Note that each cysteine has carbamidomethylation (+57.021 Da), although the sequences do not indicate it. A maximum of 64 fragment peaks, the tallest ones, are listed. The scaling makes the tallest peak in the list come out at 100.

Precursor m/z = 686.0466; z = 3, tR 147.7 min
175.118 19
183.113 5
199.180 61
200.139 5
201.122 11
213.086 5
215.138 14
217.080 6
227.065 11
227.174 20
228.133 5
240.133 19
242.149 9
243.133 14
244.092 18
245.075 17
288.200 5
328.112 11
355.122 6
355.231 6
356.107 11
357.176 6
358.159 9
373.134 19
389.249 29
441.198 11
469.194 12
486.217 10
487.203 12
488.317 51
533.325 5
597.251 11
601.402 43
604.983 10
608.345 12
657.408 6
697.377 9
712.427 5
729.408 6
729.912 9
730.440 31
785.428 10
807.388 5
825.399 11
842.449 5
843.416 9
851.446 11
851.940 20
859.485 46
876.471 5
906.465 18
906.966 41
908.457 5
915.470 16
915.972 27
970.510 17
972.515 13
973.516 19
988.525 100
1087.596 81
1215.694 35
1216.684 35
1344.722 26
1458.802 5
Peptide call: LLQDELEKVEEEIVTLR, very strong, 99%
Theoretical neutral mass: 2055.1100 Da; Precursor mass error: +3.9 ppm; Matched intensity: 78%; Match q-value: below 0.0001; Organism: Mytilus edulis; Measured neutral mass: 2055.118 Da
Annotated peaks: y1 at 175.118, internal VT-H2O at 183.113, a2 at 199.180, internal VT at 201.122, internal TL at 215.138, internal DE-CO at 217.080, internal DE-H2O at 227.065, b2 at 227.174, internal LQ at 242.149, internal EL at 243.133, internal QD at 244.092, internal DE at 245.075, y2 at 288.200, internal QDE-H2O at 355.122, b3 at 355.231, internal LQD at 357.176, internal DEL at 358.159, internal QDE at 373.134, y3 at 389.249, internal LQDE at 486.217, internal DELE at 487.203, y4 at 488.317, y5 at 601.402, y10 2+ at 608.345, y6-H2O at 712.427, y12 2+ at 729.408, y12 2+ isotope at 729.912, y6 at 730.440, y13-NH3 2+ at 785.428, y7-NH3 at 842.449, y14 2+ at 851.446, y7 at 859.485, y15-H2O 2+ at 906.465, y15-NH3 2+ at 906.966, y15 2+ at 915.470, y15 2+ isotope at 915.972, y8-H2O at 970.510, y8 at 988.525, y9 at 1087.596, y10 at 1215.694, y11 at 1344.722

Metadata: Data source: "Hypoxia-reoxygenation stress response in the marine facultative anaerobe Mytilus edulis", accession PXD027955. The biological material was derived from Mytilus edulis. Sample details: material: digestive gland mitochondria; extract: phosphoprotein enrichment; treatment: normoxic control. Enzymatic digestion was performed using trypsin. The experiment used Q Exactive as its mass spectrometer.